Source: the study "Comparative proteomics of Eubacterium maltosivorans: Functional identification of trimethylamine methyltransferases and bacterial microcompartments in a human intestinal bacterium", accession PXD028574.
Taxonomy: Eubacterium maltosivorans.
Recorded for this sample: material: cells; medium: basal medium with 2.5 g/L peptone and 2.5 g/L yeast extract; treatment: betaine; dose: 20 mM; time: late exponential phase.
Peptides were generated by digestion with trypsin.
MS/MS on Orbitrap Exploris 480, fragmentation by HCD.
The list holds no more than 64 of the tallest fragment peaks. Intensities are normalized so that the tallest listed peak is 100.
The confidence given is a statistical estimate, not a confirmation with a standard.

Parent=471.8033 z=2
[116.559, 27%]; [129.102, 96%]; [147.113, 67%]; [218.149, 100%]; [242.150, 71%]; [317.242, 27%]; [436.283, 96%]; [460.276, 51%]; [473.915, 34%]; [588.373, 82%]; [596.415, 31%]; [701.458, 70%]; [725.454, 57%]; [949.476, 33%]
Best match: AGLLKLEAK
Confidence: 0.99
PTMs: none
Calculated monoisotopic mass: 941.5910 Da
Precursor mass error: +1.1 ppm
Backbone bonds with an ion: 7 of 8
Taxon: Eubacterium maltosivorans
Peak labels: 147.113 y1 | 218.149 y2 | 460.276 y4 | 588.373 y5 | 701.458 y6 | 436.283 y8²⁺ | 242.150 b3 | 596.415 b6 | 725.454 b7 | 129.102 y1-H2O